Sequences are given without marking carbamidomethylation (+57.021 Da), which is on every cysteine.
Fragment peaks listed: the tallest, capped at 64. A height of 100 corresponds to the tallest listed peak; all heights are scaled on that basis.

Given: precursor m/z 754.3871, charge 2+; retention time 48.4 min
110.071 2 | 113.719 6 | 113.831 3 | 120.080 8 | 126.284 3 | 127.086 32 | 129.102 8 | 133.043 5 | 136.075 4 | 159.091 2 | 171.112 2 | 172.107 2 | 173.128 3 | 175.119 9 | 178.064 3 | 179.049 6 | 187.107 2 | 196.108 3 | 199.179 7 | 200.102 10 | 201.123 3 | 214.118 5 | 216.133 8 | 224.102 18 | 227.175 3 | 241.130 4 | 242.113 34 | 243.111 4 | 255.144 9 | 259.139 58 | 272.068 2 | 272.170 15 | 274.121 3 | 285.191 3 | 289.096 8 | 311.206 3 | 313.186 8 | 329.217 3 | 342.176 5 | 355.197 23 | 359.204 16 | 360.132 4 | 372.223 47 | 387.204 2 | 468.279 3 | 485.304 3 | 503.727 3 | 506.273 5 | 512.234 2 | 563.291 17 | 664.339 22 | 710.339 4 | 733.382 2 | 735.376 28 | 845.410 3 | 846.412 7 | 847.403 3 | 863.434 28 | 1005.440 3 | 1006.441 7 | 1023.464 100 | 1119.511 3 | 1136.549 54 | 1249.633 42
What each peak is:
mz,ion
175.119,y1+
272.170,y2+
359.204,y3+
506.273,y4+
563.291,y5+
664.339,y6+
735.376,y7+
863.434,y8+
1023.464,y9+
512.234,y9++
1136.549,y10+
1249.633,y11+
259.139,b2+
372.223,b3+
485.304,b4+
387.204,b6++
255.144,y2-NH3+
342.176,y3-NH3+
846.412,y8-NH3+
1006.441,y9-NH3+
503.727,y9-NH3++
241.130,b2-H2O+
242.113,b2-NH3+
355.197,b3-NH3+
468.279,b4-NH3+
172.107,internal QA-CO
199.179,internal LI-CO
200.102,internal QA
227.175,internal LI
274.121,internal IC
285.191,internal K[Carbamyl]L
289.096,internal CQ
360.132,internal CQA
120.080,immonium F
133.043,immonium C(cam)
First choice: SK[Carbamyl]LICQATGFSPR (prob. 0.90)
Mods: carbamylation on K2; Elemental formula: C64H106N20O20S; Mass error: -1.1 ppm; Share of listed intensity explained: 80%; Bonds covered: 11 of 12; Precursor neutral mass: 1506.760 Da

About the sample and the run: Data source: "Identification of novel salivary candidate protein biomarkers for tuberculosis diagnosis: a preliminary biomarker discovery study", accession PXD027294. The biological material was derived from Homo sapiens. Sample conditions: material: saliva. Cleaved with trypsin. Note that the data were acquired on Q Exactive with HCD fragmentation.